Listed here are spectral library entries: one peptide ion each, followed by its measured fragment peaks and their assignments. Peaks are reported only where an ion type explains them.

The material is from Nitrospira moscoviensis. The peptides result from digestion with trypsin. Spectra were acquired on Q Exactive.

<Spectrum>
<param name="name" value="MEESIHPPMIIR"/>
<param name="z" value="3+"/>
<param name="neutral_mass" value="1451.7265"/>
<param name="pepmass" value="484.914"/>
<mzs>110.0710 726.4283 104.0527 629.3766 233.0938 175.1177 363.7177 863.4857 261.0892 315.1915 439.2311 102.0550 709.3955 532.3206 328.1112 235.1179 320.1699 467.2199 346.1228 432.2475 401.2830 199.0706 288.2014 338.1808 251.1486 158.0913 173.1270 201.1225 229.0995 552.3171 271.1757 326.1507 217.0805</mzs>
<intensities>100.0 88.8 57.6 27.0 24.2 20.8 19.5 12.0 8.2 7.7 7.1 6.2 6.2 5.9 5.6 5.4 5.1 4.8 4.7 4.0 3.9 3.8 3.3 3.2 3.2 3.1 2.8 2.8 2.8 2.4 2.4 2.2 2.2</intensities>
<ion>"Imm-H" "y6" "Imm-M" "y5" "a2" "y1" "y6^2" "y7" "b2" "y5^2" "internal PPMI" "Imm-E" "y6-NH3" "y4" "internal EES-H2O" "internal HP" "internal SIH-H2O" "internal ESIH" "internal EES" "y7^2" "y3" "internal ES-H2O" "y2" "internal SIH" "internal IH" "y1-NH3" "internal SI-CO" "internal SI" "internal PM" "internal PPMII" "y2-NH3" "internal PPM" "internal ES"</ion>
</Spectrum>
Chance of being right: 99%